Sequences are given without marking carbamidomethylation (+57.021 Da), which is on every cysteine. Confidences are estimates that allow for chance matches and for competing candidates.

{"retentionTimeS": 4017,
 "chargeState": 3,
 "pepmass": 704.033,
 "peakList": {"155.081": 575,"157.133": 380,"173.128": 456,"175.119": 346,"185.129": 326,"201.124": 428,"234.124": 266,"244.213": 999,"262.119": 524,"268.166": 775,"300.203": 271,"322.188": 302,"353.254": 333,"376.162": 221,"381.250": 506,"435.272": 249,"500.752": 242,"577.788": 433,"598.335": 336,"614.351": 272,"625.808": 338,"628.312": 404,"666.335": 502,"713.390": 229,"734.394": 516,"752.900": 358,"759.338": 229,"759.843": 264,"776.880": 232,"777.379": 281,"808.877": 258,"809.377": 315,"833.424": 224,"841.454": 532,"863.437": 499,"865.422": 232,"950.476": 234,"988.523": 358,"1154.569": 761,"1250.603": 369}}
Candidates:
1. IPGLLVM(ox)DTPGHEAFNNLR: 0.99
PTMs: oxidation on M7
Elemental formula: C93H148N26O28S
Theoretical neutral mass: 2109.0677 Da
Explained intensity: 51%
Backbone bonds with an ion: 12 of 18
Organism: Entamoeba histolytica
Neutral mass: 2109.077 Da
Peak identities: 175.119 -> y1; 268.166 -> b3; 353.254 -> a4; 376.162 -> int FNN; 381.250 -> b4; 500.752 -> y8(2+); 577.788 -> y10(2+); 628.312 -> y11(2+); 666.335 -> y18(3+); 734.394 -> y6; 759.338 -> y13(2+); 759.843 -> y13(2+) iso1; 776.880 -> y14-64(2+); 777.379 -> y14-64(2+) iso1; 808.877 -> y14(2+); 809.377 -> y14(2+) iso1; 833.424 -> y15-64(2+); 863.437 -> y7; 865.422 -> y15(2+); 950.476 -> y17(2+); 1154.569 -> y10

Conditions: Sample source (organism): Entamoeba histolytica HM-1:IMSS. The study asks which proteins bind the Rho small GTPase EhRacM, a negative regulator of macropinocytosis in Entamoeba histolytica. HA-tagged EhRacM and an empty HA vector (mock) were expressed in trophozoites, crosslinked, and immunoprecipitated with anti-HA. Three independent co-IP pairs were analysed by shotgun proteomics. The sample: strain: HM-1:IMSS; material: trophozoites; genotype: HA-EhRacM overexpression; treatment: DSP crosslinking; medium: BIS medium; extract: anti-HA co-immunoprecipitation eluate. Protease: trypsin. Mass spectrometer used: Orbitrap Fusion Lumos.